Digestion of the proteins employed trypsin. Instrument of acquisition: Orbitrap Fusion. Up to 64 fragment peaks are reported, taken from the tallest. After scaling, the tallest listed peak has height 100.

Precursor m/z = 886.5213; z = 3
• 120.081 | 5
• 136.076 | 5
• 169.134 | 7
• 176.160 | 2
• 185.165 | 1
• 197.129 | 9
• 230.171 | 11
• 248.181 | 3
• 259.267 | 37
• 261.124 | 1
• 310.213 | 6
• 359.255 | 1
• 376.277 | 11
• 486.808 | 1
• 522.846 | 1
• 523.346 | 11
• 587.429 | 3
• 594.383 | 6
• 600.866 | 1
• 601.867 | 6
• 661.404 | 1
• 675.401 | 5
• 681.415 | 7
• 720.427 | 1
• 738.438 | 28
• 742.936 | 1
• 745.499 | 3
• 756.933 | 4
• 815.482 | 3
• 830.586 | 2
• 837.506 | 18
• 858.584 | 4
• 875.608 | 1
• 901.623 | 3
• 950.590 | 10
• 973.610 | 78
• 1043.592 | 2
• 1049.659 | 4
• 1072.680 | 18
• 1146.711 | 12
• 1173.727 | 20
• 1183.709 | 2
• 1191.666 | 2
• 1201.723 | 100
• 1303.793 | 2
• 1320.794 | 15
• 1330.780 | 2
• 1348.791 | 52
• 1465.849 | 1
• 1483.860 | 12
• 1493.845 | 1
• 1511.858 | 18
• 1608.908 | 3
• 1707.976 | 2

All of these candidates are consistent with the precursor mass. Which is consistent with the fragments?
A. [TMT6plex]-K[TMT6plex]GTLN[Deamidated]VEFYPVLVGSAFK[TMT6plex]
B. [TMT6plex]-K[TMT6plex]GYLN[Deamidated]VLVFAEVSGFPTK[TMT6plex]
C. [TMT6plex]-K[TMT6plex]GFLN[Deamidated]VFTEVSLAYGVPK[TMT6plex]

[TMT6plex]-K[TMT6plex]GTLN[Deamidated]VEFYPVLVGSAFK[TMT6plex] (A). The matched b and y ions number 19 for A, 2 for B and 3 for C.

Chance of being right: 0.99
Matched peaks: y1 376.277 | y2 523.346 | y3 594.383 | y4 681.415 | y5 738.438 | y6 837.506 | y7 950.590 | y8 1049.659 | y9 1146.711 | b1 587.429 | b3 745.499 | b4 858.584 | b5 973.610 | b6 1072.680 | b7 1201.723 | b8 1348.791 | b9 1511.858 | b10 1608.908 | b11 1707.976 | y5-H2O 720.427 | b7-H2O 1183.709 | b8-H2O 1330.780 | b9-H2O 1493.845 | a4 830.586 | a7 1173.727 | a8 1320.794 | a9 1483.860 | int PV-CO 169.134 | int PV 197.129 | int YP 261.124 | int PVL 310.213 | Imm-F 120.081 | Imm-Y 136.076 | tag ion 230.171